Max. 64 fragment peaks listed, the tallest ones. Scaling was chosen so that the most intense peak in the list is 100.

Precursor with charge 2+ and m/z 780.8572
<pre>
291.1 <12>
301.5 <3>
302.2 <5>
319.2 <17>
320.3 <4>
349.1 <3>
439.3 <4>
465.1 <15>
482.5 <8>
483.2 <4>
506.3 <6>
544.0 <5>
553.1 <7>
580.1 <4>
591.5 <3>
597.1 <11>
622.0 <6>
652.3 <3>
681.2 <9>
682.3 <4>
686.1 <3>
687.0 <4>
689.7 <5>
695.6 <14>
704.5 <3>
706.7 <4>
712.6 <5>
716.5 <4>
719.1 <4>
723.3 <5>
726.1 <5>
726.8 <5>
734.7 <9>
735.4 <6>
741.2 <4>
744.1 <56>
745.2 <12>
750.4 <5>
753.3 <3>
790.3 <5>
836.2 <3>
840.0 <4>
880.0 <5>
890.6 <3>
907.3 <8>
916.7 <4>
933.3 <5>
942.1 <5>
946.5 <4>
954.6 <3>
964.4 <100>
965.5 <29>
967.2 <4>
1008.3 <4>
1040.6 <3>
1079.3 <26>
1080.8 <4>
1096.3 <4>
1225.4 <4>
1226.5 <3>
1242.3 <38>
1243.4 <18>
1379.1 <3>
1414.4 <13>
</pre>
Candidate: [Carbamidomethyl]-NFYDGPEKNYEK [60%]
Neutral mass: 1559.700 Da
Peak labels:
291.1  a2
319.2  b2
465.1  b3-NH3
482.5  y8(2+)
553.1  y4
580.1  b4-NH3
597.1  b4
681.2  y5
682.3  y5+i
695.6  y11(2+)
907.3  y7
964.4  y8
965.5  y8+i
1008.3  b8
1079.3  y9
1225.4  y10-NH3
1226.5  y10-NH3+i
1242.3  y10
1243.4  y10+i
1414.4  b11

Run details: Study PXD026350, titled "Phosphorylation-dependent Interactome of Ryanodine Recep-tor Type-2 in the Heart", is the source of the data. Organism: Mus musculus. Experimental condition: material: heart ventricle lysate. Proteolysis: trypsin. Instrument: LTQ Orbitrap Discovery; fragmentation: CID. Fragment tolerance: 0.5 m/z.